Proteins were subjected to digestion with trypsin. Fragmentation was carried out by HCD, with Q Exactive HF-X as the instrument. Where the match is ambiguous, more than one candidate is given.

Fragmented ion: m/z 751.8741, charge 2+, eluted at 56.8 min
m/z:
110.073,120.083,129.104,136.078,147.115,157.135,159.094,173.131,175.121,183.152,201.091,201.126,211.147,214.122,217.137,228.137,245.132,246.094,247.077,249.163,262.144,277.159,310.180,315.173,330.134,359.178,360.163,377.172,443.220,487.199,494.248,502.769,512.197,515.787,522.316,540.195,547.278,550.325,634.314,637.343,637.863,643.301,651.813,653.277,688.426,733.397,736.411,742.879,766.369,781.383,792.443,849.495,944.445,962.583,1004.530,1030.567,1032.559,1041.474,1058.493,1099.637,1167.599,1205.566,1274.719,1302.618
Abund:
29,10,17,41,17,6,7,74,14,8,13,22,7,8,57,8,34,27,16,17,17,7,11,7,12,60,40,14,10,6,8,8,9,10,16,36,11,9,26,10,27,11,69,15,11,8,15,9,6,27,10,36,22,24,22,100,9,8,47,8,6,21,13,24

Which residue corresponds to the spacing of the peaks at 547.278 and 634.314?
For a gap of 87.036, the match is serine (S), with residue mass 87.032.

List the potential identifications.
SLPFNYFSGIDDK, probability 0.99

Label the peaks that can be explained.
120.083 [imm F], 129.104 [y1-H2O], 136.078 [imm Y], 147.115 [y1], 173.131 [a2], 201.126 [b2], 262.144 [y2], 359.178 [int(PFN)], 377.172 [y3], 547.278 [y5], 634.314 [y6], 643.301 [y11-NH3 2+], 651.813 [y11 2+], 781.383 [y7], 944.445 [y8], 1041.474 [y9-NH3], 1058.493 [y9], 1205.566 [y10], 1302.618 [y11]

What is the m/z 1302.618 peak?
m/z 1302.618 = y11; the last 11 residues (PFNYFSGIDDK), charge 1+.